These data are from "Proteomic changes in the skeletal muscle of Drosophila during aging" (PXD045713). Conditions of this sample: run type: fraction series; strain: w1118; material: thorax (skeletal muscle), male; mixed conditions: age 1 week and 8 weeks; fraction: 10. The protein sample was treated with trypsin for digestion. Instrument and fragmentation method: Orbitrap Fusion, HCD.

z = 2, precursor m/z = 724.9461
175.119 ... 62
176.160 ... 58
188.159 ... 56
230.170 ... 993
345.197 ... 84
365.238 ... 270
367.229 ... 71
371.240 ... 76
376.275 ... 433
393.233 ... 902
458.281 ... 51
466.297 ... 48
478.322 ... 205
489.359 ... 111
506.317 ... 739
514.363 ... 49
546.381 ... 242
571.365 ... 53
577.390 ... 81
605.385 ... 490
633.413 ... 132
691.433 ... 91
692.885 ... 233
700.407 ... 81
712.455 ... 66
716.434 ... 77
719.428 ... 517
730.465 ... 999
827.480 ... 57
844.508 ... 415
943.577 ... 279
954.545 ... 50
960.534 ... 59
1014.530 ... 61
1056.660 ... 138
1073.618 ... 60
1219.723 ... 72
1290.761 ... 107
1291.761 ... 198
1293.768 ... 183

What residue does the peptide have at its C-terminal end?
That is lysine (K).

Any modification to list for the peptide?
Yes, specifically a TMT 6/10/11-plex tag on the N-terminus and a TMT 6/10/11-plex tag on K9.

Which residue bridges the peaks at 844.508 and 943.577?
Gap 99.069: valine (V), residue mass 99.068.

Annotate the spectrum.
y1 +K(tmt) 376.275, y2 +L 489.359, y3 +G 546.381, y4 +S 633.413, y5 +P 730.465, y6 +N 844.508, y7 +V 943.577, y8 +I 1056.660, b1 +(tmt)-Y 393.233, b2 +I 506.317, b3 +V 605.385, b4 +N 719.428, b7 +PSG 960.534, b8 +L 1073.618, y5-H2O 712.455, y6-NH3 827.480, a1 365.238, a2 478.322, a3 577.390, a4 691.433, p-NH3++ 716.434, whole tag 230.170

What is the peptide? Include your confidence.
(tmt)-YIVNPSGLK(tmt) (very high, 99%)

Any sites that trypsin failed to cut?
Zero.

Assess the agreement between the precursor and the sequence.
Calculated m/z 724.9475 implies an error of -1.9 ppm.